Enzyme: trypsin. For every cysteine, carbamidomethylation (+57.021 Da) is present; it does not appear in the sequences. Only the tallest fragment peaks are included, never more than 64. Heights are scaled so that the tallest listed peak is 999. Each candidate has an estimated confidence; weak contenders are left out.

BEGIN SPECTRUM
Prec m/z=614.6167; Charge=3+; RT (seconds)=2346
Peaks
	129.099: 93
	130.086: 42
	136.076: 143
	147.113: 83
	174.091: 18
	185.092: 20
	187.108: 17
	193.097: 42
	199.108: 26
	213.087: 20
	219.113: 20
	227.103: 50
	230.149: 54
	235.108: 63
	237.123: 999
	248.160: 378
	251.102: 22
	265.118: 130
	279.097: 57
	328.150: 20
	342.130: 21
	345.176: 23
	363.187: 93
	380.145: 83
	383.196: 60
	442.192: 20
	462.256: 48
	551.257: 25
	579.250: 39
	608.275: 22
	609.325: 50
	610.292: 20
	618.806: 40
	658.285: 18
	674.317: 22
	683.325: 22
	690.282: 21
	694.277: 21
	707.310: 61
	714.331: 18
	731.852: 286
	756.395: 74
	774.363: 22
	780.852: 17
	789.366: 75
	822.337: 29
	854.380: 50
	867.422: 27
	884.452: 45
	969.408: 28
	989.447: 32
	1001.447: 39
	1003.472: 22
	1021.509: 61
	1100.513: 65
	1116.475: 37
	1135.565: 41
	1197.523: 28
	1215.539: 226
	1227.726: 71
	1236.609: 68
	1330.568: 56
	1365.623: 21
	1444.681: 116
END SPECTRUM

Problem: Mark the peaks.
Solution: 147.113 y1, 248.160 y2, 363.187 y3, 462.256 y4, 609.325 y5, 756.395 y6, 884.452 y7, 1021.509 y8, 1236.609 y10, 618.806 y10^2, 683.325 y11^2, 731.852 y12^2, 789.366 y13^2, 265.118 b2, 380.145 b3, 130.086 y1-17, 230.149 y2-18, 345.176 y3-18, 867.422 y7-17, 610.292 y10-17^2, 674.317 y11-18^2, 1444.681 y12-18, 780.852 y13-17^2, 237.123 a2, 185.092 int(DP-28), 199.108 int(PE-28), 213.087 int(DP), 227.103 int(PE), 251.102 int(YD-28), 279.097 int(YD), 328.150 int(PET), 342.130 int(DPE), 442.192 int(PETN), 579.250 int(PETNH), 707.310 int(PETNHQ), 136.076 imm Y

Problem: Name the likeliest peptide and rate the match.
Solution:
- TYDPETNHQFFVDTK, probability 0.99

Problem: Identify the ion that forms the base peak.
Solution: That peak, m/z 237.123, is a2: the first 2 residues (TY), charge 1+, minus CO.

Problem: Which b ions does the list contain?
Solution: b2 and b3.

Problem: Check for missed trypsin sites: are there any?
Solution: No site was missed.